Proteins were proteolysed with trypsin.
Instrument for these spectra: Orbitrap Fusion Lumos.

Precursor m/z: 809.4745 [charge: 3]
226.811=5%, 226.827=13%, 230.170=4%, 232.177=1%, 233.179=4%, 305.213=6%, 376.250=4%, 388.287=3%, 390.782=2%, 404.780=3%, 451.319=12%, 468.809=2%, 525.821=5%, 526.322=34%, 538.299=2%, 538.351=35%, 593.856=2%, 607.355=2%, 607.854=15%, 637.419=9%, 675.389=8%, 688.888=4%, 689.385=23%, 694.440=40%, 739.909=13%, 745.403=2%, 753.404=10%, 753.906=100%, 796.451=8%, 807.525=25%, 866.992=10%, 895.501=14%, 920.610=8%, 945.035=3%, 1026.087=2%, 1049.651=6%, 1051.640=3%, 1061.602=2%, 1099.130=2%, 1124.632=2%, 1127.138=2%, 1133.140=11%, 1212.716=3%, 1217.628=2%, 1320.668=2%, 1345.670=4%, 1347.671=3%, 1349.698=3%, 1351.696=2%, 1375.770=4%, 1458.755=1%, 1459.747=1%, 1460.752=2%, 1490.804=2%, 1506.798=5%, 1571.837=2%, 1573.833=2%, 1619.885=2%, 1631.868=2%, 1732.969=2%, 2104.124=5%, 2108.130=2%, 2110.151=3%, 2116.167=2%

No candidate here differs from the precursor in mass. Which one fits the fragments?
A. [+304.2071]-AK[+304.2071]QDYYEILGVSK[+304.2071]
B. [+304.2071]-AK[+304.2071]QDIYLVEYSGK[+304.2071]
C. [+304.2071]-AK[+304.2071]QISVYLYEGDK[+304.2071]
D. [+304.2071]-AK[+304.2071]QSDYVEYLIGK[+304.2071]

(A)

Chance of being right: 0.99
Ions assigned: 305.21 = whole tag, 376.25 = b1, 404.78 = b2^2, 451.32 = y1, 468.81 = b3^2, 526.32 = b4^2, 538.35 = y2, 607.85 = b5^2, 637.42 = y3, 689.39 = b6^2, 694.44 = y4, 753.91 = b7^2, 807.53 = y5, 866.99 = b9^2, 895.50 = b10^2, 920.61 = y6, 945.04 = b11^2, 1026.09 = y12^2, 1049.65 = y7, 1051.64 = b4, 1212.72 = y8, 1375.77 = y9, 1490.80 = y10, 1506.80 = b7, 1619.89 = b8, 1732.97 = b9